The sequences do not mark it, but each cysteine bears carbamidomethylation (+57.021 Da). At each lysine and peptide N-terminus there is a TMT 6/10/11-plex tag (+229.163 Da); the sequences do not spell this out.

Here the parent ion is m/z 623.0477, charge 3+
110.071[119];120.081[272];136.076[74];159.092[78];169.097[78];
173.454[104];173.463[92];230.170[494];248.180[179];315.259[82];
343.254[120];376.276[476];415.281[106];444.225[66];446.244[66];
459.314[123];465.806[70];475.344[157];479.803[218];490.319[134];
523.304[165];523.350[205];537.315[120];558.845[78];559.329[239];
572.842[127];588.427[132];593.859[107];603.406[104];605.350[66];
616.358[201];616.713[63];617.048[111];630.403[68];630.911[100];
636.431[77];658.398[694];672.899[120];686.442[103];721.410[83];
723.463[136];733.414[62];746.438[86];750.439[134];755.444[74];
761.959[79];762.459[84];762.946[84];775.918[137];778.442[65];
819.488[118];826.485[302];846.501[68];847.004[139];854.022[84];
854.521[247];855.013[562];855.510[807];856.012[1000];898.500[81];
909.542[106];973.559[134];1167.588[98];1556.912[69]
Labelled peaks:
230.170 tag ion
376.276 y1
120.081 immonium F
479.803 b4++
523.350 y2
616.358 b6++
723.463 y4
572.842 b5++
672.899 b7++
343.254 b1
617.048 parent-H2O+++
909.542 y5
415.281 b3++
746.438 b8++
762.946 y8++
315.259 a1
159.092 immonium W
636.431 y3
Sequences that fit:
- LKEEWSLFK - very strong
Modifications: only the fixed ones
Molecular formula: C81[13C]12H146N15[15N]3O21
Calculated mass: 1866.1224 Da
Matched intensity: 29%
Bond coverage: 7 of 8
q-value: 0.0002
Observed mass: 1866.121 Da
Order not shown by the fragments: K2-E3

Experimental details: The analysed material came from Homo sapiens. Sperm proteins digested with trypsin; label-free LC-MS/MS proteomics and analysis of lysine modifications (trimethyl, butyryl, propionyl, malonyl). Sample conditions: material: sperm from semen; clinical group: normal. The digest was prepared with trypsin. Mass spectrometer Orbitrap Fusion, fragmentation HCD.